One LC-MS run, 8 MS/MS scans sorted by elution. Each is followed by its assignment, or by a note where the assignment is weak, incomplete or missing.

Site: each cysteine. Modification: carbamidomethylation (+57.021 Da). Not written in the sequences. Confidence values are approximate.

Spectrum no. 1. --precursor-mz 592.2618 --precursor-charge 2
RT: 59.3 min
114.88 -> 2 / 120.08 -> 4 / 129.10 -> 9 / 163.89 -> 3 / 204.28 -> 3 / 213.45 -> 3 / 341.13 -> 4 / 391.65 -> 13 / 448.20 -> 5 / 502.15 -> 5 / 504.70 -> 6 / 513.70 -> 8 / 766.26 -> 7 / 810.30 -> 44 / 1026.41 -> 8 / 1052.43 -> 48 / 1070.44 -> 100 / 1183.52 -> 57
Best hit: no confident match

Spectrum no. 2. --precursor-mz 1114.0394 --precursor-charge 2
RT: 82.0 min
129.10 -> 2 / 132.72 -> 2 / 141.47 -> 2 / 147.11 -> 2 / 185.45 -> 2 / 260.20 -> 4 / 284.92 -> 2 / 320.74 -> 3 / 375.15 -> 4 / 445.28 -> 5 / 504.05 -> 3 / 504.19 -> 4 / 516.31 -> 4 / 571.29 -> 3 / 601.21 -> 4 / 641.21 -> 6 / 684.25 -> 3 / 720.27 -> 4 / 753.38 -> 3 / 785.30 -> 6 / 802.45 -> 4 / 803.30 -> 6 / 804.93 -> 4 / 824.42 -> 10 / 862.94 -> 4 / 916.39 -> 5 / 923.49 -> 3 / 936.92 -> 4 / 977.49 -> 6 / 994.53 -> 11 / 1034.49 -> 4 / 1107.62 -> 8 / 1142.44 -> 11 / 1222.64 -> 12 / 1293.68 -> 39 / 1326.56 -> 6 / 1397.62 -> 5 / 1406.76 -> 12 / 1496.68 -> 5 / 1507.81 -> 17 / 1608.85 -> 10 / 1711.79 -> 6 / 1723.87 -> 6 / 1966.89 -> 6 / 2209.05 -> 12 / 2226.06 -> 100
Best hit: unknown

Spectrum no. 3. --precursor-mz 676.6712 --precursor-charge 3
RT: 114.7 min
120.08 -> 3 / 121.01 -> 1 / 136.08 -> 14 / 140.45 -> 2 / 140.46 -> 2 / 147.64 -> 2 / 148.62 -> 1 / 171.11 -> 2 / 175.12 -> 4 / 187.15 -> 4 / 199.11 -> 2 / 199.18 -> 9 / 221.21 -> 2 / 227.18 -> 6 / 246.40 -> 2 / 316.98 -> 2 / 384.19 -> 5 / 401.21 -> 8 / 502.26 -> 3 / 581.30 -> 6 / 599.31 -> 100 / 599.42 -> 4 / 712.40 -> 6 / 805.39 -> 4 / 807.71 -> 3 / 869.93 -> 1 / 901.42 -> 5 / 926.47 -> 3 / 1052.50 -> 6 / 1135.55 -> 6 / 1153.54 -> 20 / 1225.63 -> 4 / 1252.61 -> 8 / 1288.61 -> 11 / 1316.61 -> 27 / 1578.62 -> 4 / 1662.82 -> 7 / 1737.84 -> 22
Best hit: ILELM[+15.9949]EAVDTYIPTPER and a sodium ion in place of a proton (+21.982 Da), position not fixed by the fragments
Posterior probability: 0.90
From protein: Elongation factor Tu (tuf, P64028)
Protein's organism: Staphylococcus aureus
Fragment ions: y5 at 599.31, b11 at 1316.61, b10 at 1153.54, Imm-Y at 136.08, a11 at 1288.61, a2 at 199.18, b11-CH4SO at 1252.61, y3 at 401.21, y6 at 712.40, b2 at 227.18, y5-H2O at 581.30, b9 at 1052.50, b10-H2O at 1135.55, y3-NH3 at 384.19, y15²⁺ at 901.42, y1 at 175.12, y4 at 502.26, int(PT) at 199.11, int(AV) at 171.11

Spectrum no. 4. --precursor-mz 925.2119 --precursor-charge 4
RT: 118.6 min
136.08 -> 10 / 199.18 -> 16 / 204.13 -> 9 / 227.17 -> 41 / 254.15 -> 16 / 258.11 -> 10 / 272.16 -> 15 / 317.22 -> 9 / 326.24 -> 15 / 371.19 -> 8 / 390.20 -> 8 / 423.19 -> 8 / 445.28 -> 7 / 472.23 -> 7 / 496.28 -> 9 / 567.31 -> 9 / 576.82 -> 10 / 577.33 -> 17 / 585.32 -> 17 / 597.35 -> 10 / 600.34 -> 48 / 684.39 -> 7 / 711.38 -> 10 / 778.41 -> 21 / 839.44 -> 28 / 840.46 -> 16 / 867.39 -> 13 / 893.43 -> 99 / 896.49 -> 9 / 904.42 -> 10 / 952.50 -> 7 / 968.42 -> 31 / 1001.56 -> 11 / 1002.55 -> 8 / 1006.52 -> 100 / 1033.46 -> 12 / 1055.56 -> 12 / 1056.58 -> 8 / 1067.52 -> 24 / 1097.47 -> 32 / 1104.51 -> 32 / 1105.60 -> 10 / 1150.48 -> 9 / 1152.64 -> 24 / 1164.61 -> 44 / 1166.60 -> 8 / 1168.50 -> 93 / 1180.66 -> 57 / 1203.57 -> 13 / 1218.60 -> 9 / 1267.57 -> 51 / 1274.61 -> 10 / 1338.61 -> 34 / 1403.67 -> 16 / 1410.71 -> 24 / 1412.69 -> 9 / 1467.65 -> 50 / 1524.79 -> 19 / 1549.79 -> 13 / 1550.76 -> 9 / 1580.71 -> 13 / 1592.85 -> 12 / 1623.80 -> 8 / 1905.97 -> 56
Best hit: LLEQLNQPEAHLYQIDVQSDEEVIN[+0.9840]GFEQIGK
Posterior probability: 0.90
Fragment ions: y9 at 1006.52, y8 at 893.43, b16 at 1905.97, b2 at 227.17, b14²⁺ at 839.44, y7 at 778.41, a2 at 199.18, b13 at 1549.79, y10 at 1105.60, Imm-Y at 136.08, b5 at 597.35, y2 at 204.13, y3 at 317.22, int(LEQ) at 371.19, y4 at 445.28

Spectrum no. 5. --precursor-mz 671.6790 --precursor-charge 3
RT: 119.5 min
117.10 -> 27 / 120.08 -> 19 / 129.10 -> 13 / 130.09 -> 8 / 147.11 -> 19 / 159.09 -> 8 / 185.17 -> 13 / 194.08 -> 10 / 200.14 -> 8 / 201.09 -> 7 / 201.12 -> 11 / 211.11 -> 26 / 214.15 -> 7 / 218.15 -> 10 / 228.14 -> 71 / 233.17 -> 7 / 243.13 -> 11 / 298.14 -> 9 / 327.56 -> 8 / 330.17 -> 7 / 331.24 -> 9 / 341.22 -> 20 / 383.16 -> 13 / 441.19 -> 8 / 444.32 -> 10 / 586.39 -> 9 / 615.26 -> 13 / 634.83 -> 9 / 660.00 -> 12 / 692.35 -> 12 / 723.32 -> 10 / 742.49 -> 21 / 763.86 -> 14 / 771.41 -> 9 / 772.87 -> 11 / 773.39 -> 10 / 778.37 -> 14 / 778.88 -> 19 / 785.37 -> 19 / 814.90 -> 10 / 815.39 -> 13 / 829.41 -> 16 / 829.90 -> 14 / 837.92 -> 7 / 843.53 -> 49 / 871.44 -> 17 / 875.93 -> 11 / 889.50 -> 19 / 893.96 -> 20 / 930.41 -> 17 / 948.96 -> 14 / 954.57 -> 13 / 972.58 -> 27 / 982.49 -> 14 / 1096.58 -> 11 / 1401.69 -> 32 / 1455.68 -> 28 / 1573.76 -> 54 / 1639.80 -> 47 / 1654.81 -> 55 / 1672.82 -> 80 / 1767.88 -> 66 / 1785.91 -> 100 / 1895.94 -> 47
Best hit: VQLVGDDLFVTNTEILAK, carrying a calcium ion in place of two protons (+37.947 Da) at an undetermined site
Posterior probability: 0.90
Fragment ions: y16 at 1785.91, y15 at 1672.82, b2 at 228.14, y16-H2O at 1767.88, y15-H2O at 1654.81, y14 at 1573.76, y17-H2O at 1895.94, y12 at 1401.69, b2-NH3 at 211.11, b3 at 341.22, Imm-F at 120.08, y1 at 147.11, y8 at 889.50, y14-H2O²⁺ at 778.37, y17-NH3²⁺ at 948.96, y1-H2O at 129.10, y12-H2O²⁺ at 692.35, y2-NH3 at 201.12, int(EI) at 243.13, y2 at 218.15, y4 at 444.32, y3 at 331.24, y1-NH3 at 130.09, a2 at 200.14, y4-NH3²⁺ at 214.15

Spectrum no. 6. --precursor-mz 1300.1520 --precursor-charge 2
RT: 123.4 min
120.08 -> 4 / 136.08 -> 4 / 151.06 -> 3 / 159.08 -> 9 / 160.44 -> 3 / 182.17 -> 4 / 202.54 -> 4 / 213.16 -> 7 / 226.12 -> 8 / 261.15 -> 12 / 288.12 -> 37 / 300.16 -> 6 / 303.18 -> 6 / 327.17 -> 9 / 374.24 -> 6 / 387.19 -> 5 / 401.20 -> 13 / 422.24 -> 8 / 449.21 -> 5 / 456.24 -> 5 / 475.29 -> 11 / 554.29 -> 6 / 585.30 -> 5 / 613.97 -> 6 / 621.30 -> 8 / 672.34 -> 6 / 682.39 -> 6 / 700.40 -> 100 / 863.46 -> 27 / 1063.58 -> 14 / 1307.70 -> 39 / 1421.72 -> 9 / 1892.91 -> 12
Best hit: TGEIVGYLDTENPFSLYPQTINK
Posterior probability: 0.99
From protein: Uncharacterized peptidase SAV1708 (SAV1708, Q99TF5)
Protein's organism: Staphylococcus aureus
Fragment ions: y6 at 700.40, y11 at 1307.70, b3 at 288.12, y7 at 863.46, y9 at 1063.58, b4 at 401.20, y2 at 261.15, y4 at 475.29, int(PQT) at 327.17, b2 at 159.08, int(PQ) at 226.12, int(IV) at 213.16, y6-H2O at 682.39, int(PQTIN) at 554.29, int(GEI) at 300.16, y3 at 374.24, Imm-F at 120.08, Imm-Y at 136.08

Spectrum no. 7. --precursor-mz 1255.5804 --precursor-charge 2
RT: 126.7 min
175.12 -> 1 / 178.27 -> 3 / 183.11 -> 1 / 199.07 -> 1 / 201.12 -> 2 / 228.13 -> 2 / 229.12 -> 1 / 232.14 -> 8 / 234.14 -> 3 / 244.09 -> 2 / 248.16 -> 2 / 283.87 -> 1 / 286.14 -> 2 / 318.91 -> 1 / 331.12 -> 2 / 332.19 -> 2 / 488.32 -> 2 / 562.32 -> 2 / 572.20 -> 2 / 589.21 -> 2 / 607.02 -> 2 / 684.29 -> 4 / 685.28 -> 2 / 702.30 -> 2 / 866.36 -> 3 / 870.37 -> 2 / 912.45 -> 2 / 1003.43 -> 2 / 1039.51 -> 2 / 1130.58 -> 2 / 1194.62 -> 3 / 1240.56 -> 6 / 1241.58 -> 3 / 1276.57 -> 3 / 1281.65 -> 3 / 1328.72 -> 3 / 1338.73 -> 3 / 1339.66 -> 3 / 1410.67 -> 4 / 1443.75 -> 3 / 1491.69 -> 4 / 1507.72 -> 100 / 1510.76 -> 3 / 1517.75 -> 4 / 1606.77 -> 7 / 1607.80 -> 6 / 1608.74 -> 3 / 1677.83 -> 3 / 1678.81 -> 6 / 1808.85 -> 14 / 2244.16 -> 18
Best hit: EESENIMAVPAVFLNGEEFGN[+0.9840]GR
Posterior probability: 0.85
From protein: Alkyl hydroperoxide reductase subunit F (ahpF, P66012)
Protein's organism: Staphylococcus aureus
Fragment ions: y14 at 1507.72, y17 at 1808.85, y2 at 232.14, y15 at 1606.77, y11 at 1240.56, y13 at 1410.67, b6-H2O at 684.29, y16 at 1677.83, y8 at 866.36, int(SEN) at 331.12, b6-NH3 at 685.28, b6 at 702.30, int(EN) at 244.09, int(NI) at 228.13, b9 at 1003.43, b5 at 589.21, y1 at 175.12

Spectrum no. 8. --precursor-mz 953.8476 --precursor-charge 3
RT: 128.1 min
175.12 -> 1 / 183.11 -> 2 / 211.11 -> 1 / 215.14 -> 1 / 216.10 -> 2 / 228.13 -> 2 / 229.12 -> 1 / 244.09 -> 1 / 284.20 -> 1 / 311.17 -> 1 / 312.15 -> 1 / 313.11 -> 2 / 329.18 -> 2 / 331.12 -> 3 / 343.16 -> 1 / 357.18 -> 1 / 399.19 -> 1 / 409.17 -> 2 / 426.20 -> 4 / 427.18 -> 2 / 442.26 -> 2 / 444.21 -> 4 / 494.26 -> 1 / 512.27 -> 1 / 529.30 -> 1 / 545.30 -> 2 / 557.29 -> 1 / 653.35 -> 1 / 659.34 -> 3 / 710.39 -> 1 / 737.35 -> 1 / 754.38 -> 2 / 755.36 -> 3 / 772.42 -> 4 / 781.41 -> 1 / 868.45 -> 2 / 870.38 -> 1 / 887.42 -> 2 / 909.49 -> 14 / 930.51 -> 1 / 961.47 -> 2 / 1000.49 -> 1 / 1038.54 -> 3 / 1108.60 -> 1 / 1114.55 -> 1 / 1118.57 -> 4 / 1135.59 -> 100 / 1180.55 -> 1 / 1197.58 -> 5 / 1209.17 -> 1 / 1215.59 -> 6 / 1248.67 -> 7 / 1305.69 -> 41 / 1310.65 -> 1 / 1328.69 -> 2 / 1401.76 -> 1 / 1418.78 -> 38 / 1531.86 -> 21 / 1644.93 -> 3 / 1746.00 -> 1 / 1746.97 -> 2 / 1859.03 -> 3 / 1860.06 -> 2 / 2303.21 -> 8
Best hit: LNN[+0.9840]TLSNEINTLIIGIPEHLNQLER
Posterior probability: 0.55
Other candidates: LN[+0.9840]NTLSNEINTLIIGIPEHLNQLER [0.45]
Fragment ions (first sequence): y9 at 1135.59, y11 at 1305.69, y12 at 1418.78, y13 at 1531.86, y7 at 909.49, y20 at 2303.21, y10 at 1248.67, b11 at 1215.59, b11-H2O at 1197.58, y9-NH3 at 1118.57, y6 at 772.42, b4-H2O at 426.20, b4 at 444.21, y8 at 1038.54, y14 at 1644.93, int(NN[+0.9840]T) at 331.12, y5 at 659.34, b2 at 228.13, int(INT) at 329.18, b4-NH3 at 427.18, b8 at 887.42, b12 at 1328.69, int(INTL) at 442.26, int(NT) at 216.10, y4 at 545.30, int(NN[+0.9840]T-H2O) at 313.11, y16 at 1860.06, y15 at 1746.00, int(NE) at 244.09, y12-NH3 at 1401.76, y1 at 175.12, b9 at 1000.49, int(TL) at 215.14, b5 at 557.29, int(IIG) at 284.20, y16²⁺ at 930.51, y19²⁺ at 1108.60, b3 at 343.16, b8-NH3 at 870.38, int(NEI) at 357.18, int(INT-H2O) at 311.17, b10 at 1114.55, b12-H2O at 1310.65, a5 at 529.30, y11²⁺ at 653.35, b2-NH3 at 211.11

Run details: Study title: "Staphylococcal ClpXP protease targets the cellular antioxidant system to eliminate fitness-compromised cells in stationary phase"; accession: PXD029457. The sample was taken from Staphylococcus aureus. Proteins were proteolysed with trypsin. Acquisition instrument: Orbitrap Fusion Lumos.